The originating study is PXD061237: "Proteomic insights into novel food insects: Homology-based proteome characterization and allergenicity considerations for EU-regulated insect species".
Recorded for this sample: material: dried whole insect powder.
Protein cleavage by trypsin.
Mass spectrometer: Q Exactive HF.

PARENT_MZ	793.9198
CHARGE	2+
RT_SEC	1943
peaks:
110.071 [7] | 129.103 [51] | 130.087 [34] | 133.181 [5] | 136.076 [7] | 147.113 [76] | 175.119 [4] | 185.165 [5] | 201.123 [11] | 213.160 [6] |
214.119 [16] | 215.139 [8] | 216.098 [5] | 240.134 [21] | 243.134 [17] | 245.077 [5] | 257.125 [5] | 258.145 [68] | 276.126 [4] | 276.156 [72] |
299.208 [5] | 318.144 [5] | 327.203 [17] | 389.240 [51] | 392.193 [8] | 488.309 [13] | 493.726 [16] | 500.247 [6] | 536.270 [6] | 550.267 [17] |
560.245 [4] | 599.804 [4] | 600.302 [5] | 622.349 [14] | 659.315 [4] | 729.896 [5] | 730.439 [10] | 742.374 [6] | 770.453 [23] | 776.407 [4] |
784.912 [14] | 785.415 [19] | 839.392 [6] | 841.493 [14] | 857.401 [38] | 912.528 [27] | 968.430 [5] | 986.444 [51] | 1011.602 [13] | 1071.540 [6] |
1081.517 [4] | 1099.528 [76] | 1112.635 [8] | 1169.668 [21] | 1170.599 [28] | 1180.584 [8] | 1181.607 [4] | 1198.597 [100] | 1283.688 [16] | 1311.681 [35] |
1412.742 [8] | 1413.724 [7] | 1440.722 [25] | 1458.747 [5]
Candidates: {"EVDRLEDELVIEK": 0.50, "EVDRLEDELVLEK": 0.50}
The I/L forms fit the peaks equally well.
Measured neutral mass: 1585.825 Da
Labelled peaks for the leading candidate: 147.113: y1, 276.156: y2, 389.240: y3, 488.309: y4, 730.439: y6, 622.349: y10 2+, 500.247: b4, 742.374: b6, 857.401: b7, 986.444: b8, 493.726: b8 2+, 1099.528: b9, 550.267: b9 2+, 1198.597: b10, 599.804: b10 2+, 1311.681: b11, 1440.722: b12, 129.103: y1-H2O, 130.087: y1-NH3, 258.145: y2-H2O, 839.392: b7-H2O, 968.430: b8-H2O, 1081.517: b9-H2O, 1180.584: b10-H2O, 201.123: a2, 1071.540: a9, 1170.599: a10, 1283.688: a11, 784.912: precursor-H2O 2+, 185.165: internal-LV-CO, 213.160: internal-LV, 215.139: internal-LE-CO, 243.134: internal-LE, 245.077: internal-ED, 600.302: b10 2+ iso1, 785.415: precursor-H2O 2+ iso1